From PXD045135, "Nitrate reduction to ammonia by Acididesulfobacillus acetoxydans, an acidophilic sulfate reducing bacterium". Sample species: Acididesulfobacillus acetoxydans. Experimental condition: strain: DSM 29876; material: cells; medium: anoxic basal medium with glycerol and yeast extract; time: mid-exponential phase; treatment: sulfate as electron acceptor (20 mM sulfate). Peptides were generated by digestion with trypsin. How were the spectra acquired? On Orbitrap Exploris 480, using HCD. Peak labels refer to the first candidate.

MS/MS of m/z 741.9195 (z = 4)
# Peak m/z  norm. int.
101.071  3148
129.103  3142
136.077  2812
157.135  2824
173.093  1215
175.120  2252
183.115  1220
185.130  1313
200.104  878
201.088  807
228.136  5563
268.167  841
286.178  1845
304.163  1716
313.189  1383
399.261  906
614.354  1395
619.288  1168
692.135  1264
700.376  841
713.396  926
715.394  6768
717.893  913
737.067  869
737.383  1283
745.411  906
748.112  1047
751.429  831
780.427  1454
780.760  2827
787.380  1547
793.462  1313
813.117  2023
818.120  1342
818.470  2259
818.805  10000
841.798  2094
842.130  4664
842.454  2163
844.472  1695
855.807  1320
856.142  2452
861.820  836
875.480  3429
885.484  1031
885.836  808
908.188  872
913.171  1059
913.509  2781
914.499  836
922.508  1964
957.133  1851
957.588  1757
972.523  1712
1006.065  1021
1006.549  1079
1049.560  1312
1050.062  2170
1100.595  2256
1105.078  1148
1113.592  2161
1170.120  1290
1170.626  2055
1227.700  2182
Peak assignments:
ion	m/z
y1 +R	175.120
y7	844.472
y8 +Q	972.523
y9 +Q	1100.595
y18^2	1049.560
y19^2 +Q	1113.592
y20^2 +I	1170.120
y20^3	780.427
y21^3 +L	818.120
y22^3 +A	841.798
y23^3 +T	875.480
y24^3 +L	913.171
b3 +AGV	228.136
y19-NH3^2	1105.078
a2	101.071
int LTA-H2O	268.167
int LTA	286.178
int LTAL	399.261
y20^3 13C	780.760
y22^3 13C	842.130
y24^3 13C	913.509
y18^2 13C	1050.062
y20^2 13C	1170.626
Top hit: AGVLTALIQSERPLSQTVQQELQNGKR (confidence 0.90)
Chemical formula: C126H218N40O42 | Share of listed intensity explained: 41% | Backbone bonds with an ion: 11 of 26 | Measured neutral mass: 2963.649 Da